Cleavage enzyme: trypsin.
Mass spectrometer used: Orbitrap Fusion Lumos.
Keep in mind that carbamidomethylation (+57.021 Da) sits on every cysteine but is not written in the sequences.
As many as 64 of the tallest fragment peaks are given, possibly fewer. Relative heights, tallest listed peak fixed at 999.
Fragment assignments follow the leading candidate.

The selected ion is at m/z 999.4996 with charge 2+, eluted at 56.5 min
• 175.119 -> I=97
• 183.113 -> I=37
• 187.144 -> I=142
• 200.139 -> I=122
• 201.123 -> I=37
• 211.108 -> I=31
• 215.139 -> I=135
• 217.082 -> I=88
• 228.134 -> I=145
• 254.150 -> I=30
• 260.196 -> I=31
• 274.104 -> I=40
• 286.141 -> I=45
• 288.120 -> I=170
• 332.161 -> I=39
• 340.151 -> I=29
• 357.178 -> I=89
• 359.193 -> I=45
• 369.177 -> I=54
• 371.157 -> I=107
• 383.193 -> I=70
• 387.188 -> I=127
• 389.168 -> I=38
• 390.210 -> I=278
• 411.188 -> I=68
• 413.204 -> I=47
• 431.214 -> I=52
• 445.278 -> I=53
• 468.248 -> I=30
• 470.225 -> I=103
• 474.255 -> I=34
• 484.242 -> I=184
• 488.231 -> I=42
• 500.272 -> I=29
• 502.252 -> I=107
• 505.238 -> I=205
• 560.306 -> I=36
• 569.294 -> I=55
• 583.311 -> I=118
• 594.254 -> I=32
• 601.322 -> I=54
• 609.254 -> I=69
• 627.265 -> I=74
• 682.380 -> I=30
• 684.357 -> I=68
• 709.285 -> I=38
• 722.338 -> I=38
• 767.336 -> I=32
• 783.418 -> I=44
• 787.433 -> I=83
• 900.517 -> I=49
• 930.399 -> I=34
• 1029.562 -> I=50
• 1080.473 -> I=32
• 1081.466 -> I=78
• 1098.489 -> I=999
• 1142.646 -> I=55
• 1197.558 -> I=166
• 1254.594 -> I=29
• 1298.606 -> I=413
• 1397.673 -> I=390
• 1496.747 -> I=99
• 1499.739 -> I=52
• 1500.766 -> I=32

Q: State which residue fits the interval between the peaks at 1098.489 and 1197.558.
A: A residue mass of 99.068, that of valine (V), matches the observed gap of 99.069.

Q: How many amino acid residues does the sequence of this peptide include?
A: 18 residues.

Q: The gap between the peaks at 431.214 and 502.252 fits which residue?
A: The difference is 71.038, which corresponds to alanine (A), residue mass 71.037.

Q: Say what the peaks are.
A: y1 at 175.12 | y3 at 390.21 | y4 at 505.24 | y6 at 767.34 | y7 at 930.40 | y9 at 1098.49 | y10 at 1197.56 | y11 at 1298.61 | y12 at 1397.67 | y13 at 1496.75 | b2 at 215.14 | b4 at 431.21 | b5 at 502.25 | b6 at 601.32 | y9-H2O at 1080.47 | y9-NH3 at 1081.47 | b4-H2O at 413.20 | b5-H2O at 484.24 | b6-H2O at 583.31 | b7-H2O at 682.38 | a2 at 187.14 | a5 at 474.26 | int VT-H2O at 183.11 | int VT at 201.12 | int TD at 217.08 | int DAV at 286.14 | int TDA at 288.12 | int PAY at 332.16 | int TDAV at 387.19 | int PAYFN(+0.98) at 594.25 | int PAYFN(+0.98)D at 709.29

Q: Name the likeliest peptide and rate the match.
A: TITDAVVTVPAYFN(+0.98)DSQR (98%)